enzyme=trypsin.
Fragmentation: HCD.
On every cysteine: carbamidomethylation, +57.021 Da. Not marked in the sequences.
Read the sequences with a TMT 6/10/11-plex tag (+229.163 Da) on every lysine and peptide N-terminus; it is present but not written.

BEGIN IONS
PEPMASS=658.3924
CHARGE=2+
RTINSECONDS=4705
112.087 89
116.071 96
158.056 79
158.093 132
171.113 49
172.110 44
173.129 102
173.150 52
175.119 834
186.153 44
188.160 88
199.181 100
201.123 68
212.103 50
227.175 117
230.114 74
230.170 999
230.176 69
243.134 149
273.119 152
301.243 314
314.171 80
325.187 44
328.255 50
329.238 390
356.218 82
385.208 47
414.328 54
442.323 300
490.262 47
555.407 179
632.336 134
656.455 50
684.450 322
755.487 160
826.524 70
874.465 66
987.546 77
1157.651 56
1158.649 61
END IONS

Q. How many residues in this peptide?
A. A total of 10 residues.

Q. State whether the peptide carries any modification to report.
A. No modification to report.

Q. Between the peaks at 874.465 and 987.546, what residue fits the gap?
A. Spacing 113.081 -> leucine or isoleucine (L/I), residue mass 113.084.

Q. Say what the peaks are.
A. y1 (175.119), y4 (490.262), y6 (632.336), y8 (874.465), y9 (987.546), b1 (329.238), b2 (442.323), b3 (555.407), b4 (684.450), b5 (755.487), b6 (826.524), y1-NH3 (158.093), y2-NH3 (273.119), a1 (301.243), a2 (414.328), a4 (656.455), int SI-CO (173.129), int IL-CO (199.181), int SI (201.123), int AAS-H2O (212.103), int IL (227.175), int AAS (230.114), int LE (243.134), int LEA (314.171), int ILE (356.218), int LEAA (385.208), immonium R-NH3 (112.087), cleaved tag (230.170)

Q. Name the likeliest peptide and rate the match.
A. VILEAASIDR
Conf.: very strong, 99%

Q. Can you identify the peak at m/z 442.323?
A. m/z 442.323 corresponds to b2, i.e. the first 2 residues (VI), charge 1+.

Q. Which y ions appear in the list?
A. y1, y4, y6, y8 and y9.

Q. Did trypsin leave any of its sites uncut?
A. No missed sites.